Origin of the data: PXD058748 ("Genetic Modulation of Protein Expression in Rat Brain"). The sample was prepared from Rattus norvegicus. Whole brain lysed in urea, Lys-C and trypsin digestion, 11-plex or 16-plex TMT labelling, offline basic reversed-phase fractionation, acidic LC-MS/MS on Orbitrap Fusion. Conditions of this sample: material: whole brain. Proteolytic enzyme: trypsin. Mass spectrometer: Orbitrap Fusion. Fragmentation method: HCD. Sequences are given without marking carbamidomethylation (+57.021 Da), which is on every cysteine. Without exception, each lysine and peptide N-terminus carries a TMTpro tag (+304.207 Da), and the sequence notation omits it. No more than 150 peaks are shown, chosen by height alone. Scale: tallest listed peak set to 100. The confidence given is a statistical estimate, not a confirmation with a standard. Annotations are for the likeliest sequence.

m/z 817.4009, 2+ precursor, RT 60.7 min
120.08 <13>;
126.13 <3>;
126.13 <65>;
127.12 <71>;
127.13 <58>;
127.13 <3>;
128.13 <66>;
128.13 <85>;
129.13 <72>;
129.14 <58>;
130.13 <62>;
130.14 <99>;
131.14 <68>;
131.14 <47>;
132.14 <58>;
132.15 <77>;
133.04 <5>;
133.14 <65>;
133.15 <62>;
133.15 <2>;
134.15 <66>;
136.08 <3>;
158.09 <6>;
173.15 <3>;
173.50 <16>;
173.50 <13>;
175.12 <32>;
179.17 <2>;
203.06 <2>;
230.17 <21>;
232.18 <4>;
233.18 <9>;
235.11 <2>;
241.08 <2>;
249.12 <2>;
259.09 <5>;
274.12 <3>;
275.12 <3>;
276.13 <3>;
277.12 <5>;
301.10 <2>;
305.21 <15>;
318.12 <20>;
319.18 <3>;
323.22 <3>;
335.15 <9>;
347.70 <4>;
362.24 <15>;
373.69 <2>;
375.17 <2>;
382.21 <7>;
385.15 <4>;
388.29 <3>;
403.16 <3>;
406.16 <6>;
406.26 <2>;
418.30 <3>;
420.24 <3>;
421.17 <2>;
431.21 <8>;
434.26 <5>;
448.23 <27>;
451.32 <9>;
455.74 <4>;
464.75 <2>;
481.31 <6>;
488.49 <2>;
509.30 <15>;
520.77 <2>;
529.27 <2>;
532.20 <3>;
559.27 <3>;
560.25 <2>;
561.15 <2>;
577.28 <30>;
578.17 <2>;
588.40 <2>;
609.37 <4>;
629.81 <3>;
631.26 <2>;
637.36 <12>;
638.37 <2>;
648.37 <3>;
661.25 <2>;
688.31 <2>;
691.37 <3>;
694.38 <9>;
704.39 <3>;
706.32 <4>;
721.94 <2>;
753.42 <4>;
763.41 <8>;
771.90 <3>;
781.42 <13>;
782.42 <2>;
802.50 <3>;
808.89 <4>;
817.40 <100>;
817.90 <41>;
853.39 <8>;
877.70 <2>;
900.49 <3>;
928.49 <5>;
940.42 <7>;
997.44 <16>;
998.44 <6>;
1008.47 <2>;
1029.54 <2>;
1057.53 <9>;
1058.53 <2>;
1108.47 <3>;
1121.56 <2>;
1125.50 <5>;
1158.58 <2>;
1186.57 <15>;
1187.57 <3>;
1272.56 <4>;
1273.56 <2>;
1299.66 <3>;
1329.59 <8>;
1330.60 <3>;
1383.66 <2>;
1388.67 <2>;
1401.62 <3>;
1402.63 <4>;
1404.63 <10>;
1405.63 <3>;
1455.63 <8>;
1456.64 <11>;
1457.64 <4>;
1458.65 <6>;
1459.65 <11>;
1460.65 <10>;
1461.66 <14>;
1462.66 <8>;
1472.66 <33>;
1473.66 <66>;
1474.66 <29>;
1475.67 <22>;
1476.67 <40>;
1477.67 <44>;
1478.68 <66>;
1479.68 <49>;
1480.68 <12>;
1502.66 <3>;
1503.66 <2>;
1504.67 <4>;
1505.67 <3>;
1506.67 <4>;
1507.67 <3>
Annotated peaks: 175.12: y1; 335.15: y2; 448.23: y3; 577.28: y4; 706.32: y5; 853.39: y6; 940.42: y7; 997.44: y8; 1125.50: y9; 1272.56: y10; 362.24: b1; 509.30: b2; 637.36: b3; 694.38: b4; 781.42: b5; 928.49: b6; 1057.53: b7; 1186.57: b8; 1299.66: b9; 158.09: y1-NH3; 318.12: y2-NH3; 431.21: y3-NH3; 559.27: y4-H2O; 560.25: y4-NH3; 688.31: y5-H2O; 1108.47: y9-NH3; 763.41: b5-H2O; 481.31: a2; 609.37: a3; 753.42: a5; 900.49: a6; 1029.54: a7; 1158.58: a8; 808.89: parent-NH3 2+; 817.40: parent 2+; 385.15: internal ELC-H2O; 403.16: internal ELC; 406.16: internal FEE; 421.17: internal GSFE; 532.20: internal EELC; 120.08: F immonium; 133.04: C(cam) immonium; 305.21: intact tag; 126.13: reporter; 126.13: reporter; 127.12: reporter; 127.13: reporter; 127.13: reporter; 128.13: reporter; 128.13: reporter; 129.13: reporter; 129.14: reporter; 130.13: reporter; 130.14: reporter; 131.14: reporter; 131.14: reporter; 132.14: reporter; 132.15: reporter; 133.14: reporter; 133.15: reporter; 133.15: reporter; 134.15: reporter; 638.37: b3 isotope; 782.42: b5 isotope; 817.90: parent 2+ isotope; 998.44: y8 isotope; 1058.53: b7 isotope; 1187.57: b8 isotope; 1273.56: y10 isotope
Suggested sequence: GFQGSFEELCR - 99%
Monoisotopic mass: 1632.7891 Da | Share of listed intensity explained: 70% | Bond coverage: 10 of 10 | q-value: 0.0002 | Protein match: Long-chain-fatty-acid--CoA ligase 1 (Acsl1, P18163) | Protein positions: 617-627 | Protein's organism: Rattus norvegicus | Measured neutral mass: 1632.787 Da